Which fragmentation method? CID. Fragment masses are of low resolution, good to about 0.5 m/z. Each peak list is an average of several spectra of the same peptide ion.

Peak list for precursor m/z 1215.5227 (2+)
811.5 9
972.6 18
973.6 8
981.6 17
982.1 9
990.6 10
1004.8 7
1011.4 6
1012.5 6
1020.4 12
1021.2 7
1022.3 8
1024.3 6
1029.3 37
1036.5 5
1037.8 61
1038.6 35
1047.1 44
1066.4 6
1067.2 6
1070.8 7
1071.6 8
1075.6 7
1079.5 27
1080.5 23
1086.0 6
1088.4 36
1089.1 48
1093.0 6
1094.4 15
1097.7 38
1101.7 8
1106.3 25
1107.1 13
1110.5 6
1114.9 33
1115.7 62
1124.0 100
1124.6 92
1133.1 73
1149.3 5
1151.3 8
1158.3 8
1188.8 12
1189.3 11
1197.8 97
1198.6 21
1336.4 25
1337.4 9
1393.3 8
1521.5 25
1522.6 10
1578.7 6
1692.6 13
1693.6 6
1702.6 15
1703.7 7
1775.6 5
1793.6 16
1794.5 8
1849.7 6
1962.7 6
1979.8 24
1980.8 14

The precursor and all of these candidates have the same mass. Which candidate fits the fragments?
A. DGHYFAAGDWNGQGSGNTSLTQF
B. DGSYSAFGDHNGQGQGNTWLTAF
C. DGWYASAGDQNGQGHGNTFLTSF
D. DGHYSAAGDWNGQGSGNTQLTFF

(B)

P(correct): 0.99
Peak annotations:
| m/z | ion |
|---|---|
| 990.6 | b19++ |
| 1020.4 | y9-NH3 |
| 1047.1 | b20++ |
| 1086.0 | y20++ |
| 1094.4 | y10 |
| 1097.7 | b21++ |
| 1133.1 | b22++ |
| 1151.3 | b11 |
| 1336.4 | b13 |
| 1337.4 | b13 isotope |
| 1393.3 | b14 |
| 1521.5 | b15 |
| 1522.6 | b15 isotope |
| 1578.7 | b16 |
| 1692.6 | b17 |
| 1693.6 | b17 isotope |
| 1702.6 | y16 |
| 1703.7 | y16 isotope |
| 1775.6 | b18-H2O |
| 1793.6 | b18 |
| 1794.5 | b18 isotope |
| 1849.7 | y17 |
| 1962.7 | b19-NH3 |
| 1979.8 | b19 |
| 1980.8 | b19 isotope |